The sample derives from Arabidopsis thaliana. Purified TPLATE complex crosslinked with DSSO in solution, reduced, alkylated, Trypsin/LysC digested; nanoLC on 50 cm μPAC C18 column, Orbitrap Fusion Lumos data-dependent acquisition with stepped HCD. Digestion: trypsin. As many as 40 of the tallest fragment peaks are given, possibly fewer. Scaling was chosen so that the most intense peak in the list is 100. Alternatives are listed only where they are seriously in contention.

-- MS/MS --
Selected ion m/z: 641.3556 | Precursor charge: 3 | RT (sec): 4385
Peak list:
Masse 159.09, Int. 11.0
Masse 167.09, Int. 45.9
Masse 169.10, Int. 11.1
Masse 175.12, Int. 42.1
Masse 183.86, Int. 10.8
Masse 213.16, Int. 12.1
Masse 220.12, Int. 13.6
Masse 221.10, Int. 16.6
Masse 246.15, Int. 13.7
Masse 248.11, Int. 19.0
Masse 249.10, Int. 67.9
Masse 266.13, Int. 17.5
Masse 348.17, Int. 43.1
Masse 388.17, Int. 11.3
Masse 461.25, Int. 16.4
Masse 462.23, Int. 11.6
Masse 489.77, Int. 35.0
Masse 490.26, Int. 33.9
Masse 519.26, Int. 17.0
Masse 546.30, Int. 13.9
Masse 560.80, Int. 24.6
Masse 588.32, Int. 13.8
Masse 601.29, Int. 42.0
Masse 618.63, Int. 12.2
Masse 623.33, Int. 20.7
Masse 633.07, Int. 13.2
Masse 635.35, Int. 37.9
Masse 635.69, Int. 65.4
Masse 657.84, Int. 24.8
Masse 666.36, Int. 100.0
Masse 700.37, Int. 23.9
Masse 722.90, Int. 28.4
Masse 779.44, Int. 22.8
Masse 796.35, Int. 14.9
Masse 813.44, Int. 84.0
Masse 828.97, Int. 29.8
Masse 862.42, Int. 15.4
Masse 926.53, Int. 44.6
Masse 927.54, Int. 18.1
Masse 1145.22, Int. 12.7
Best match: QHVIIPNH[Carbamidomethyl]ILVPEAER
Posterior probability: 90%
Molecular formula: C86H140N26O24
Theoretical neutral mass: 1921.0534 Da
Mass error: -4.4 ppm
Bond coverage: 10 of 15
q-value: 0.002
Measured neutral mass: 1921.045 Da
Order taken from the database: Q1-H2, P6-N7, P12-E15
Assignments:
175.12,y1+
601.29,y5+
700.37,y6+
813.44,y7+
926.53,y8+
560.80,y9++
666.36,y11++
722.90,y12++
779.44,y13++
828.97,y14++
266.13,b2+
657.84,y11-NH3++
248.11,b2-H2O+
249.10,b2-NH3+
348.17,b3-NH3+
461.25,b4-NH3+
489.77,b8-H2O++
490.26,b8-NH3++
546.30,b9-H2O++
635.35,precursor-H2O+++
635.69,precursor-NH3+++
213.16,internal VI
519.26,internal IPNH[Carbamidomethyl]